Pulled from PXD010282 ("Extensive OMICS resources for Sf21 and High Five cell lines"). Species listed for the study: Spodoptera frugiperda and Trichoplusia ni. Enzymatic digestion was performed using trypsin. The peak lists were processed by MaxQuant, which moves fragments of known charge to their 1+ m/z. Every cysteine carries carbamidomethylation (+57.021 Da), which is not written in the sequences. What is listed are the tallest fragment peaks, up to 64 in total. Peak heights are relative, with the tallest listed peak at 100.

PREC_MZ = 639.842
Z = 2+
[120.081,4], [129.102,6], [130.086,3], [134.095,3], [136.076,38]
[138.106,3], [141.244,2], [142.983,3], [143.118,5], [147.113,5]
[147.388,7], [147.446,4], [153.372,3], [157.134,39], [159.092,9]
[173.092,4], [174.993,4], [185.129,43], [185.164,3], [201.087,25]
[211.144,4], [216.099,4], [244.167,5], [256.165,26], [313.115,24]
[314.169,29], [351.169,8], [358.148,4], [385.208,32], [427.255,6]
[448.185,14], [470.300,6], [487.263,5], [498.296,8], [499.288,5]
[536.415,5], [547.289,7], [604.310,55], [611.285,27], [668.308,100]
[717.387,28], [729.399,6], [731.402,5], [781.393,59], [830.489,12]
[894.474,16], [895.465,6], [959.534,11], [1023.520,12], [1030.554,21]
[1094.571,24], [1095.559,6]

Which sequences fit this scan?
ALAELIGPYGM(ox)K
Reliability: very high

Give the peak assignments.
- 129.102: y1-H2O
- 130.086: y1-NH3
- 136.076: Y immonium
- 147.113: y1
- 157.134: a2
- 173.092: AE-CO internal
- 185.129: b2
- 201.087: AE internal
- 256.165: b3
- 314.169: LAE internal
- 351.169: y3
- 385.208: b4
- 427.255: LAEL internal
- 470.300: a5
- 498.296: b5
- 547.289: y5-CH4SO
- 604.310: y6-CH4SO
- 611.285: y5
- 668.308: y6
- 781.393: y7
- 894.474: y8
- 1023.520: y9
- 1030.554: y10-CH4SO